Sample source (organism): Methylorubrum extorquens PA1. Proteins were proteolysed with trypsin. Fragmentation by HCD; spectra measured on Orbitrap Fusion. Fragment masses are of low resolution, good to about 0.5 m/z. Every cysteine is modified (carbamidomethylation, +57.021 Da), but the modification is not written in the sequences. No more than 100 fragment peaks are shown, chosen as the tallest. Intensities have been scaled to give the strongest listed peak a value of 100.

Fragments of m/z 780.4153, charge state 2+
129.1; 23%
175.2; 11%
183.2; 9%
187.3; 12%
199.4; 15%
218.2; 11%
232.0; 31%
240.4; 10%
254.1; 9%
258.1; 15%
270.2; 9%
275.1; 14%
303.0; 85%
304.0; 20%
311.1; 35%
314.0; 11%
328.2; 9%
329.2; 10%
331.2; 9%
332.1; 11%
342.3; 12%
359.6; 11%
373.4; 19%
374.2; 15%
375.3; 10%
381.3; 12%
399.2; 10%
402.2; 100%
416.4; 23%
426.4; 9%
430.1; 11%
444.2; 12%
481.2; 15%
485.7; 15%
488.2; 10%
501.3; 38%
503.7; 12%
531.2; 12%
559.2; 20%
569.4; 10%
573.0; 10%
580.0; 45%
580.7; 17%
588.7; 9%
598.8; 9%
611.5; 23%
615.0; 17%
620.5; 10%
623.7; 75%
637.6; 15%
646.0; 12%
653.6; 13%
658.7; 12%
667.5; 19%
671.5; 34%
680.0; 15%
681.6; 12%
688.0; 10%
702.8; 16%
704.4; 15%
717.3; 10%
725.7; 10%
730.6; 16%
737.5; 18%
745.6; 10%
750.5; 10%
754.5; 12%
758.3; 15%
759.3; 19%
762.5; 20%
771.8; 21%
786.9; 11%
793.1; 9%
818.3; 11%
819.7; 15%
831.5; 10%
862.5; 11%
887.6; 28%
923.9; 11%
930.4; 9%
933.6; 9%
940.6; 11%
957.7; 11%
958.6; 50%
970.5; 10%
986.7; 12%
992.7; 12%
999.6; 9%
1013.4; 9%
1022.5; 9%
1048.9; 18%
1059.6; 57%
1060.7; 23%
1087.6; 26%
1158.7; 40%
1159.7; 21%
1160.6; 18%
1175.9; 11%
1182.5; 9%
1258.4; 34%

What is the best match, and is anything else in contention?
[Carbamyl]-MGAVVTATDVRPATK
Estimated confidence: 0.90
Close rivals: n/a

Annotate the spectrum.
175.2 is b1 | 232.0 is b2 | 303.0 is b3 | 402.2 is b4 | 416.4 is y4 | 501.3 is b5 | 580.0 is y11++ | 671.5 is y6 | 887.6 is y8 | 940.6 is y9-H2O | 958.6 is y9 | 970.5 is b10-H2O | 1059.6 is y10 | 1060.7 is y10 isotope | 1158.7 is y11 | 1159.7 is y11 isotope

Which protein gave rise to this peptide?
NAD(P) transhydrogenase subunit alpha part 1 (BK022_05945, A0A1S1P313), residues 189 to 203; number of other genes with the same peptide: 1.

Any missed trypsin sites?
No.